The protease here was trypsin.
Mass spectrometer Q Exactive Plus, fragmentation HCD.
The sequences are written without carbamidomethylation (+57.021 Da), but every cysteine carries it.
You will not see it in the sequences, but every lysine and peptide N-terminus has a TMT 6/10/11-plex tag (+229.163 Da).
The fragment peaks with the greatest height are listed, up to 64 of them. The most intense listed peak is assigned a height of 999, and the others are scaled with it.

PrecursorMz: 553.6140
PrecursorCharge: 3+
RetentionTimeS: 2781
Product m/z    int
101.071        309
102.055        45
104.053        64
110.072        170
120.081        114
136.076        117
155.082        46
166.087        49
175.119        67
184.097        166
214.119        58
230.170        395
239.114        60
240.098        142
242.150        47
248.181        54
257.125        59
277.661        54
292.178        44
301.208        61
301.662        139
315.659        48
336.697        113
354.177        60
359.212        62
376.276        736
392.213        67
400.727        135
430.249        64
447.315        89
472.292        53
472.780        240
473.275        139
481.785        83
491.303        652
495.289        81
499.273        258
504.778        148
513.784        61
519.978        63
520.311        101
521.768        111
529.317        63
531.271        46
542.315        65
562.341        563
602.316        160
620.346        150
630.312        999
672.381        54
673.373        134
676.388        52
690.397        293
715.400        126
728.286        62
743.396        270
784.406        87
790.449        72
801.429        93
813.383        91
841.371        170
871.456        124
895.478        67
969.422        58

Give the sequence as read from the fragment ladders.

The neutral mass is 1657.820 Da for the 3+ precursor at m/z 553.6140.

With water plus a proton (19.018) as the starting point, the y ladder from the C-terminus reads:
y1 376.276: +357.258 = K(+229.16)
y2 491.303: +115.027 = D
y3 562.341: +71.038 = A
y4 690.397: +128.056 = Q
Step from the last y ion to MH+: 968.43 = an unread stretch

b series, read from the N-terminus, beginning at a proton (1.007):
b1 301.208: +300.201 = A with the terminal +229.16
b2 430.249: +129.041 = E
b ion 728.286: +298.037 = an unread stretch
b ion 841.371: +113.085 = L/I
b ion 969.422: +128.051 = Q

Sequence with mass gaps: AE{298.037}LQQADK. I and L are not distinguished.

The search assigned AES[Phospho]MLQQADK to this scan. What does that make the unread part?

The gap of 298.037 is S[Phospho]M, calculated 298.039.
Calculated mass 1657.815 Da; observed 1657.820 Da.

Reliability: very strong
Ions assigned:
101.071	imm(Q)
102.055	imm(E)
104.053	imm(M)
230.170	tag ion
242.150	LQ internal
257.125	QQ internal
301.208	b1
336.697	y4-H2O^2+
376.276	y1
400.727	y5-H2O^2+
430.249	b2
491.303	y2
499.273	b3-H3PO4
562.341	y3
630.312	b4-H3PO4
672.381	y4-H2O
673.373	y4-NH3
690.397	y4
728.286	b4
743.396	b5-H3PO4
801.429	y5-NH3
841.371	b5
871.456	b6-H3PO4
969.422	b6